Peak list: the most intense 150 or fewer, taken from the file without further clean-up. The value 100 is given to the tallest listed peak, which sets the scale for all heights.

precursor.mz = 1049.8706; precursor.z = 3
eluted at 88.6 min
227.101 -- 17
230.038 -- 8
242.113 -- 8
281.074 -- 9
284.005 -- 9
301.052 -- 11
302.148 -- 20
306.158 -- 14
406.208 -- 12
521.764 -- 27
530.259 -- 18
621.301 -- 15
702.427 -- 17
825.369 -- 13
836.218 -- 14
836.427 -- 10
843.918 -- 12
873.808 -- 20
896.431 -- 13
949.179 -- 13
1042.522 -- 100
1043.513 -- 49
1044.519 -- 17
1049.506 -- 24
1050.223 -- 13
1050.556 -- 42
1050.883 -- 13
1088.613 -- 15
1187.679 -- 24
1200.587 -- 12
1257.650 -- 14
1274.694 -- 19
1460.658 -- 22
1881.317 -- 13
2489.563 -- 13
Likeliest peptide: LLAPHGITVN[Deamidated]AVSPGFIDSGSAPPEELAGMAK
Conf.: low
Runners-up: n/a
Annotated peaks: 227.101: PE internal; 242.113: SPG internal; 302.148: PGF internal; 406.208: y4; 521.764: y10^2; 530.259: PGFID internal; 702.427: b7; 1042.522: y10; 1088.613: b11; 1187.679: b12; 1200.587: y12; 1274.694: b13

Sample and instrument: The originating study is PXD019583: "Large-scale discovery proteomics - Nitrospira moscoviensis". The sample analysed here came from Nitrospira moscoviensis. Conditions of this sample: run type: fraction series; strain: M-1; genome: NZ_CP011801.1; material: cells; medium: NOB mineral salts medium with nitrite; setting: membrane bioreactor, steady state; extract: soluble protein fraction, high pH reversed-phase fractionated; fraction: high pH fraction 6. Digestion: trypsin. Measured on Q Exactive.